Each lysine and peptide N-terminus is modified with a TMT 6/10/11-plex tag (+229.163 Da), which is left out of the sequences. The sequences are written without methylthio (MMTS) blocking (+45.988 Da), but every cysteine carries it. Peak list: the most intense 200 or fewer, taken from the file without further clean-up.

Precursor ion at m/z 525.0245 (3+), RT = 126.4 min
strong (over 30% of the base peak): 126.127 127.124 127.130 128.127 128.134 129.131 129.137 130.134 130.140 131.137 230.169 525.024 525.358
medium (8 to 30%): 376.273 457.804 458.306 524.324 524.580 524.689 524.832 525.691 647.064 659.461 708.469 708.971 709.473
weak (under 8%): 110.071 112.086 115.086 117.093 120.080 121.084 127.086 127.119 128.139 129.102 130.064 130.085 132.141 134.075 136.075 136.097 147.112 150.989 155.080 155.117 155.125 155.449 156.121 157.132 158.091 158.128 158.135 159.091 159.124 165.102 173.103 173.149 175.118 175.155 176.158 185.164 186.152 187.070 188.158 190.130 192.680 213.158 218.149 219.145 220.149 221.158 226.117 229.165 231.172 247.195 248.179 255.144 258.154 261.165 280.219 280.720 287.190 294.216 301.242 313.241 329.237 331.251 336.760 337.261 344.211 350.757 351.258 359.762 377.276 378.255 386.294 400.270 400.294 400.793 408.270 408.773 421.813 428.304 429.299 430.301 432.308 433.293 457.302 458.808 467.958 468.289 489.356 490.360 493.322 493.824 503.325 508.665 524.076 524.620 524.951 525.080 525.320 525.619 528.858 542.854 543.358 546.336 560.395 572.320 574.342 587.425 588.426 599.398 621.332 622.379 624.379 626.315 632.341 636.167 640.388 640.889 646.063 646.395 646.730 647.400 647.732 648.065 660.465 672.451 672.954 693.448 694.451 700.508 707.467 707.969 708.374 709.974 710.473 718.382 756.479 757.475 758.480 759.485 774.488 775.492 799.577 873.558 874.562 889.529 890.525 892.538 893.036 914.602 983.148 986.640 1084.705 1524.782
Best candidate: KIVDAVIK (confidence 99%)
Mods: only the fixed ones
Formula: C65[13C]12H136N13[15N]3O17
Error: -4.2 ppm
Share of listed intensity explained: 69%
Backbone bonds with an ion: 7 of 7
Fragment ions:
- 126.127: reporter
- 127.119: reporter
- 127.124: reporter
- 127.130: reporter
- 128.127: reporter
- 128.134: reporter
- 128.139: reporter
- 129.131: reporter
- 129.137: reporter
- 130.134: reporter
- 130.140: reporter
- 131.137: reporter
- 132.141: reporter 13C
- 230.169: intact tag
- 231.172: intact tag 13C
- 294.216: b1^2+
- 350.757: b2^2+
- 351.258: b2^2+ 13C
- 376.273: y1
- 377.276: y1 13C
- 400.294: b3^2+
- 400.793: b3^2+ 13C
- 457.804: b4^2+
- 458.306: b4^2+ 13C
- 458.808: b4^2+ 13C2
- 489.356: y2
- 490.360: y2 13C
- 493.322: b5^2+
- 493.824: b5^2+ 13C
- 525.024: p^3+
- 525.358: p^3+ 13C
- 525.691: p^3+ 13C2
- 542.854: b6^2+
- 543.358: b6^2+ 13C
- 587.425: b1
- 588.426: y3
- 599.398: b7^2+
- 659.461: y4
- 660.465: y4 13C
- 700.508: b2
- 756.479: y5-H2O
- 774.488: y5
- 775.492: y5 13C
- 799.577: b3
- 873.558: y6
- 874.562: y6 13C
- 914.602: b4
- 986.640: y7
- 1084.705: b6

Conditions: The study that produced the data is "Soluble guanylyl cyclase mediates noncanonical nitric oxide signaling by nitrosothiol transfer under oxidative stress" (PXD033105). Species in the dataset: Mus musculus and Rattus norvegicus. The digestion used trypsin. Instrument: Q Exactive HF.